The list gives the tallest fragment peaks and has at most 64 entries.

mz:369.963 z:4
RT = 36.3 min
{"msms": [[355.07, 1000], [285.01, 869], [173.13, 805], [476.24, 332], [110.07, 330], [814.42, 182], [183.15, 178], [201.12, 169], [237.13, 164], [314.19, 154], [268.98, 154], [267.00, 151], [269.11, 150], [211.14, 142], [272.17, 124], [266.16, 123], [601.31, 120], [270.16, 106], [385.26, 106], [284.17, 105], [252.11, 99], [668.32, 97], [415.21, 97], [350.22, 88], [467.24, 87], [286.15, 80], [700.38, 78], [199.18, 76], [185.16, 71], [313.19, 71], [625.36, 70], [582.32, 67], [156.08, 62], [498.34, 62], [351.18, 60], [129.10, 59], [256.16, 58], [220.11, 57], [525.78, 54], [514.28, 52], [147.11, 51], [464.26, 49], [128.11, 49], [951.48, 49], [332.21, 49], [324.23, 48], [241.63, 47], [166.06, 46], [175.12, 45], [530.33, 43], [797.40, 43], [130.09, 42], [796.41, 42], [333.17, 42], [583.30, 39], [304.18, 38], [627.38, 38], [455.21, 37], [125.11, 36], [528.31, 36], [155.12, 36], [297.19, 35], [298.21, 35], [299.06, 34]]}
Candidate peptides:
1. LSLLVHNVSVMHK | almost certain
PTMs: none; Molecular formula: C66H113N19O17S; Monoisotopic mass: 1475.8283 Da; Share of listed intensity explained: 40%; Backbone bonds with an ion: 11 of 12; Organism: Homo sapiens; Neutral mass: 1475.823 Da
Labelled peaks:
ion	m/z
immonium H	110.07
y1-18	129.10
y1-17	130.09
y1	147.11
a2	173.13
b2	201.12
y2-18	266.16
y2	284.17
internal LVH	350.22
internal VHN	351.18
y3	415.21
internal SVMH	455.21
internal LVHN	464.26
y8-18^2	467.24
y8^2	476.24
y4	514.28
y9^2	525.78
y10^2	582.32
y5-18	583.30
y5	601.31
y6	700.38
y7-18	796.41
y7-17	797.40
y7	814.42
y8	951.48

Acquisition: Sample organism: Homo sapiens. Protein cleavage by trypsin. The fragments were produced by HCD.